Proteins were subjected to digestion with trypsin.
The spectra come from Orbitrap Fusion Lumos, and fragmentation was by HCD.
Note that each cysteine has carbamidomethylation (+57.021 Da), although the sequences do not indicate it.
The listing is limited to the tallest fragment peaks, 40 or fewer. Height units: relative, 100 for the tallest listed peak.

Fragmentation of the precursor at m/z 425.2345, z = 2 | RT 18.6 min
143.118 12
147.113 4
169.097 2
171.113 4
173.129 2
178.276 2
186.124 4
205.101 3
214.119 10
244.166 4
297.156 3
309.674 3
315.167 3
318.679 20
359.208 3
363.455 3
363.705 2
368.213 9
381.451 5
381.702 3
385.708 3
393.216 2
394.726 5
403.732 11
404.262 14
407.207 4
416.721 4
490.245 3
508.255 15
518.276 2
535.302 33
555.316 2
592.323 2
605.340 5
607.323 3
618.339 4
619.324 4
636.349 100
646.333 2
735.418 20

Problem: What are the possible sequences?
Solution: {"(carb)-AVTMTRK": "85%", "something else": "15%"}

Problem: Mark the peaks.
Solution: 147.113 = y1, 186.124 = a2, 214.119 = b2, 297.156 = b3-H2O, 309.674 = y5-H2O(2+), 315.167 = b3, 318.679 = y5(2+), 359.208 = y6-H2O(2+), 368.213 = y6(2+), 404.262 = y3, 416.721 = prec-NH3(2+), 490.245 = int TMTR, 518.276 = y4-NH3, 535.302 = y4, 618.339 = y5-H2O, 619.324 = y5-NH3, 636.349 = y5, 735.418 = y6

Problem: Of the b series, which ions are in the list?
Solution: b2 and b3.

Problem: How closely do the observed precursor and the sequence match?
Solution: The error is +0.7 ppm, given a calculated m/z of 425.2342.

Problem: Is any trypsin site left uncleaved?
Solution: Missed after R6; count 1.

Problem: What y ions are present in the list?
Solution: y1, y3, y4, y5 and y6.